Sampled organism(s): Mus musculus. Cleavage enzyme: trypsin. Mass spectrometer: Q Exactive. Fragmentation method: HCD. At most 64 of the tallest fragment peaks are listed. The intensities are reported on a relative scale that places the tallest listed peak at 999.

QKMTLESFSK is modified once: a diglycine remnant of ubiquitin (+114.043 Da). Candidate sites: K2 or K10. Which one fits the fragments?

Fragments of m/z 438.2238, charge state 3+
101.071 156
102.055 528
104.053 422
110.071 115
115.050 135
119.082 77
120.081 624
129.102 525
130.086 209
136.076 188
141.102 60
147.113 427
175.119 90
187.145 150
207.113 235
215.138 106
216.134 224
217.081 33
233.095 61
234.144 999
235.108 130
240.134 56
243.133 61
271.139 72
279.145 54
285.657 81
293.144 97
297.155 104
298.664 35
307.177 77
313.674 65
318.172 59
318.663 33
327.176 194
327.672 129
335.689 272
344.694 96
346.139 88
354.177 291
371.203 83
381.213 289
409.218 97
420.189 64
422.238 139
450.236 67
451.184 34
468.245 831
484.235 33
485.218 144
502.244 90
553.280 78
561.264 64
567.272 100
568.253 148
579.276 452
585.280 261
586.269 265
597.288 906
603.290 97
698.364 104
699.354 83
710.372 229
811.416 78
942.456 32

The modified site is K2, giving QK(+114.04)MTLESFSK. Checked against y2 at 234.144, y4 at 468.245 and y5 at 597.288: K2 fits, no fit for K10.

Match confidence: 99%
Interpreted peaks: 147.113 y1, 234.144 y2, 381.213 y3, 468.245 y4, 597.288 y5, 710.372 y6, 811.416 y7, 942.456 y8, 371.203 b2, 502.244 b3, 603.290 b4, 129.102 y1-H2O, 130.086 y1-NH3, 216.134 y2-H2O, 450.236 y4-H2O, 579.276 y5-H2O, 354.177 b2-NH3, 484.235 b3-H2O, 485.218 b3-NH3, 585.280 b4-H2O, 586.269 b4-NH3, 293.144 b4-H2O++, 698.364 b5-H2O, 699.354 b5-NH3, 101.071 a1, 187.145 int TL-CO, 207.113 int SF-CO, 215.138 int TL, 217.081 int ES, 233.095 int MT, 235.108 int SF, 243.133 int LE, 451.184 int ESFS, 102.055 E immonium, 104.053 M immonium, 120.081 F immonium